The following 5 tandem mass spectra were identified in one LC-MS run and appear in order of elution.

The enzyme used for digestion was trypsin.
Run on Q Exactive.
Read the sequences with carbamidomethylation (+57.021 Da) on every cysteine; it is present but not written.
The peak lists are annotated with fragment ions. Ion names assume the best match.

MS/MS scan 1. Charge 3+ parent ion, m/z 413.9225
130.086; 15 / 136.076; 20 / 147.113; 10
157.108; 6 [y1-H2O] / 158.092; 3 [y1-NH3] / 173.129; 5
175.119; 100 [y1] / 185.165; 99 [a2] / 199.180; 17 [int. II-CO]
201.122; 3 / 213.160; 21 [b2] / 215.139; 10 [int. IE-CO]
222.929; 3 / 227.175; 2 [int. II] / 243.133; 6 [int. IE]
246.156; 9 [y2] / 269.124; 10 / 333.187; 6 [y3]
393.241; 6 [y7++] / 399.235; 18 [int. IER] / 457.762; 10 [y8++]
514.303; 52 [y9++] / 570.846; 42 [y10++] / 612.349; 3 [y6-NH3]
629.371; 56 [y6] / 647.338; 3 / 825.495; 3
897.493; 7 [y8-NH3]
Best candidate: VIIERPAKSAR
Chance of being right: 0.99
Precursor error: -0.2 ppm
Backbone bonds with an ion: 8 of 10
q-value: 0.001

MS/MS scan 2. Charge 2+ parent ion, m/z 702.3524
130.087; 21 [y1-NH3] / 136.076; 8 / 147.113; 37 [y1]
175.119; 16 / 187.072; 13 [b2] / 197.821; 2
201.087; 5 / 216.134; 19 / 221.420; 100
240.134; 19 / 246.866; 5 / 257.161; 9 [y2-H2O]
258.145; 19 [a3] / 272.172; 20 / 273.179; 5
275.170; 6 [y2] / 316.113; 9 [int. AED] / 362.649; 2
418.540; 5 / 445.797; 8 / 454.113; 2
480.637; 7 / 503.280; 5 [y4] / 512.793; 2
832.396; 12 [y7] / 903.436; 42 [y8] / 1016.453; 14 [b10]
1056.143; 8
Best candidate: EGVSKAEAEDIQK
Chance of being right: 0.99
Precursor error: -2.7 ppm
Backbone bonds with an ion: 7 of 12
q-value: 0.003

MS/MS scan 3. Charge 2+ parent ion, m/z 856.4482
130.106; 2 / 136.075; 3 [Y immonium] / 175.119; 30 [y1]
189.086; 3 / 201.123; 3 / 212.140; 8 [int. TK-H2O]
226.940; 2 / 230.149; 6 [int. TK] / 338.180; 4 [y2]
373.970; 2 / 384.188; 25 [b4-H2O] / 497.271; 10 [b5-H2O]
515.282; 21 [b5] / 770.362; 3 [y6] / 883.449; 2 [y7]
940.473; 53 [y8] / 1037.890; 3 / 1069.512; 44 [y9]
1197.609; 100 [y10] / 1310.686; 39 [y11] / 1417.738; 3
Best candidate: DGTKIKEGLTETTYR
Chance of being right: 0.99
Precursor error: +1.8 ppm
Backbone bonds with an ion: 8 of 14
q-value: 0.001

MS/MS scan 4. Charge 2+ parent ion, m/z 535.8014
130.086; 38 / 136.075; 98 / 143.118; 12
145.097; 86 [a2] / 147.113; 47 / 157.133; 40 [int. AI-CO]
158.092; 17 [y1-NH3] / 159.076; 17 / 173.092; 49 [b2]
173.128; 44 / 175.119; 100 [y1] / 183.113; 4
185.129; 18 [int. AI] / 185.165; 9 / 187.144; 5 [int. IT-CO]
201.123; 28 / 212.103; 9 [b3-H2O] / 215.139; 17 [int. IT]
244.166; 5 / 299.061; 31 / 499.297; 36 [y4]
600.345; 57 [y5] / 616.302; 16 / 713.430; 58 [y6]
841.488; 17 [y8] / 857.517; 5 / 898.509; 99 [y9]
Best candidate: TAGGAITPNIR
Chance of being right: 0.99
Precursor error: +0.2 ppm
Backbone bonds with an ion: 6 of 10
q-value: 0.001

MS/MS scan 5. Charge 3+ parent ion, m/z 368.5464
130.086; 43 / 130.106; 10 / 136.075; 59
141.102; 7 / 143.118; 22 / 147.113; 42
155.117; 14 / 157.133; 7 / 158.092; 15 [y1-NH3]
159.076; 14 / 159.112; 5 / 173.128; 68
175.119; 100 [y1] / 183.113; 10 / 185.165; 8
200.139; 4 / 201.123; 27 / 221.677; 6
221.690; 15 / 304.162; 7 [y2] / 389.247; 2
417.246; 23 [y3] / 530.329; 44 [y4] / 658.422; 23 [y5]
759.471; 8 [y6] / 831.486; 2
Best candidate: GGVMTKLIER
Chance of being right: 0.99
Precursor error: +0.5 ppm
Backbone bonds with an ion: 6 of 9